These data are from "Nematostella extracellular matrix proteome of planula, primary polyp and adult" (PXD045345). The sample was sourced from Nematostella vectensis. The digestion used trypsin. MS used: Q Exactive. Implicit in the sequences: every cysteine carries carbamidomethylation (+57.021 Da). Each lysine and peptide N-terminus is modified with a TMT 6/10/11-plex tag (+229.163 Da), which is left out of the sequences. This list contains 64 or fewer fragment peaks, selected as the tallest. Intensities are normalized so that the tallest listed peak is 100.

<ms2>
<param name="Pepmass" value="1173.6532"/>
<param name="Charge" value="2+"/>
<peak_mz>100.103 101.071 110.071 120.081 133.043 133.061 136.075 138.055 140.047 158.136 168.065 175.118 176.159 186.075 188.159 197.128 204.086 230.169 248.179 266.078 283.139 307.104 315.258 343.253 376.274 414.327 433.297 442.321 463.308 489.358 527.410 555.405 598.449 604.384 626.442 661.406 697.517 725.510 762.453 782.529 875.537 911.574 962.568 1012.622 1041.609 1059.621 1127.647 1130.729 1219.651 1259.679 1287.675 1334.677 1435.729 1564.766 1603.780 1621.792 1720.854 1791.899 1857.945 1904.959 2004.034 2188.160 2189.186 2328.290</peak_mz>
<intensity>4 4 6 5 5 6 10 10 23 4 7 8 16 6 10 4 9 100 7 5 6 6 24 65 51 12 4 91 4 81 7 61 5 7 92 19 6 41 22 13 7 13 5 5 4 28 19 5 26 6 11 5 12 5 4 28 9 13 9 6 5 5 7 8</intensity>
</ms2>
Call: LVIAVGETDCPSLTGDIK (99%)
Modified residues: only the fixed ones | Molecular formula: C97[13C]8H178N22[15N]2O33S | Cleavages seen: 17 of 17 | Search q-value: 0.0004 | Organism: Nematostella vectensis
Peaks accounted for:
133.043	immonium C(cam)
230.169	tag ion
315.258	a1
343.253	b1
376.274	y1
414.327	a2
442.321	b2
489.358	y2
527.410	a3
555.405	b3
598.449	a4
604.384	y3
626.442	b4
661.406	y4
697.517	a5
725.510	b5
762.453	y5
782.529	b6
875.537	y6
911.574	b7
962.568	y7
1012.622	b8
1041.609	y8-H2O
1059.621	y8
1127.647	b9
1219.651	y9
1259.679	a10
1287.675	b10
1334.677	y10
1435.729	y11
1564.766	y12
1603.780	y13-H2O
1621.792	y13
1720.854	y14
1791.899	y15
1857.945	b16
2004.034	y17